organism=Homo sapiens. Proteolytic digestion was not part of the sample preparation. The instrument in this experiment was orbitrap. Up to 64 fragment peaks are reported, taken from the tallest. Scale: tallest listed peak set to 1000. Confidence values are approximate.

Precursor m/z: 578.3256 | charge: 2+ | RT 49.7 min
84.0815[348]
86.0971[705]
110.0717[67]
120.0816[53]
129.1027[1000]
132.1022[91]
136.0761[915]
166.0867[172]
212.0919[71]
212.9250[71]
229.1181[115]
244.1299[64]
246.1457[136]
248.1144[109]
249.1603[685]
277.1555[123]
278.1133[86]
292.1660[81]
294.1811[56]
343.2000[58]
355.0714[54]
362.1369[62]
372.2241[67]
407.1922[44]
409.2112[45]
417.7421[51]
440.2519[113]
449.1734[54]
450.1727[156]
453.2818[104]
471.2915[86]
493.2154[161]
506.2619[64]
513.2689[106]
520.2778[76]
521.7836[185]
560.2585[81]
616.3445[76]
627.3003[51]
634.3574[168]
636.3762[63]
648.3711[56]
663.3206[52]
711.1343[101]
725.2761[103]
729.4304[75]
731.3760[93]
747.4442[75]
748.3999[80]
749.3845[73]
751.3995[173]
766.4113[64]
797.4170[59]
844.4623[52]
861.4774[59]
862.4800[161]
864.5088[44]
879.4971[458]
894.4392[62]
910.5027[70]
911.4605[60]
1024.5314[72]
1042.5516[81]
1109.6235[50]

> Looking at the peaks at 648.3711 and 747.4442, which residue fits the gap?
A gap of 99.0731 fits valine (V), residue mass 99.0684.

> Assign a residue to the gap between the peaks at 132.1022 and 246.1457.
Between the peaks lies a gap of 114.0435, matching asparagine (N), for which the residue mass is 114.0429.

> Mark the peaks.
132.1022	y1 +I
246.1457	y2 +N
409.2112	y3 +Y
636.3762	y5 +KV
751.3995	y6 +D
879.4971	y7 +K
440.2519	y7++
1042.5516	y8 +Y
521.7836	y8++
277.1555	b2 +LY
520.2778	b4 +KD
648.3711	b5 +K
747.4442	b6 +V
910.5027	b7 +Y
229.1181	y2-NH3
861.4774	y7-H2O
513.2689	y8-NH3++
729.4304	b6-H2O
249.1603	a2
244.1299	internal KD
278.1133	internal YN
292.1660	internal YK
343.2000	internal DKV
372.2241	internal KDK
407.1922	internal YKD
471.2915	internal KDKV
506.2619	internal DKVY
84.0815	imm. K-NH3
86.0971	imm. L/I
136.0761	imm. Y

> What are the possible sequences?
LYKDKVYNI
Reliability: 0.99

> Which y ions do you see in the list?
y1, y2, y3, y5, y6, y7 and y8.

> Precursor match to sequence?
theoretical_mz=578.3241; error=+2.7 ppm.